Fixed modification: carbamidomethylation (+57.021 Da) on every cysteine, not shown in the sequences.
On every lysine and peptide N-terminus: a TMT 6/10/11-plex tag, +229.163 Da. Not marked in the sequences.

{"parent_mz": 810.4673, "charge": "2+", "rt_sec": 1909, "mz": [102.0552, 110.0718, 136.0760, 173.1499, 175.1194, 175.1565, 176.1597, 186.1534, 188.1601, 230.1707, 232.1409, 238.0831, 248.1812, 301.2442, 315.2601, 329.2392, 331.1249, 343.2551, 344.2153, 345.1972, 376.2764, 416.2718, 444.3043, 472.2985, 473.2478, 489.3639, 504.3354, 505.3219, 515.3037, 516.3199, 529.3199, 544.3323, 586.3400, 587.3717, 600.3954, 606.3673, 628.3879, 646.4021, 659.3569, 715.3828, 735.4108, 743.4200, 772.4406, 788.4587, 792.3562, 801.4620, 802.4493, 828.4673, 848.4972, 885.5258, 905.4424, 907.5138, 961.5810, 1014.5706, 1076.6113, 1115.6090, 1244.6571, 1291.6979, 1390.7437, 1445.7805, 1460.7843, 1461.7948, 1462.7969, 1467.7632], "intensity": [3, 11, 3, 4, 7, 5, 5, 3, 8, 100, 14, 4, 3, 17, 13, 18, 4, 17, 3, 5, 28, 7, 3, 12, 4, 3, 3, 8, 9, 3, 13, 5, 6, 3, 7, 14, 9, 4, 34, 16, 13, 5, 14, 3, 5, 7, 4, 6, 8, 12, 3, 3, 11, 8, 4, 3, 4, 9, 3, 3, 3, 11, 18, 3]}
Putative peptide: VSQDLIETEK (99%)
Modifications: only the fixed ones | Molecular formula: C65[13C]8H124N14[15N]2O24 | Monoisotopic mass: 1618.9183 Da | Precursor error: +1.0 ppm | Intensity explained: 55% | Bond coverage: 9 of 9 | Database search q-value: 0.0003 | Protein match: Isoform 4 of Inhibitor of nuclear factor kappa-B kinase-interacting protein (IKBIP, Q70UQ0-4) | Position in protein: 286-295 | Species: Homo sapiens | Measured neutral mass: 1618.920 Da | Order not shown by the fragments: none
Assignments: 230.1707 = cleaved tag | 659.3569 = b(4) | 376.2764 = y(1) | 329.2392 = b(1) | 301.2442 = a(1) | 772.4406 = b(5) | 606.3673 = y(3) | 735.4108 = y(4) | 885.5258 = b(6) | 961.5810 = y(6) | 1291.6979 = y(9) | 1014.5706 = b(7) | 848.4972 = y(5) | 505.3219 = y(2) | 416.2718 = b(2) | 801.4620 = precursor-H2O 2+ | 544.3323 = b(3) | 1076.6113 = y(7) | 331.1249 = int(SQD) | 1244.6571 = b(9) | 1115.6090 = b(8) | 102.0552 = imm. E

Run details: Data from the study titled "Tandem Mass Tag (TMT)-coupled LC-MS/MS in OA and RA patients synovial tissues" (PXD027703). This one is from Homo sapiens. Sample details: run type: fraction series; material: synovial tissue; mixed groups: rheumatoid arthritis pools and osteoarthritis pools; extract: high pH reversed-phase peptide fraction. Digestion protease: trypsin. For these measurements the instrument was Q Exactive and fragmentation was done by HCD.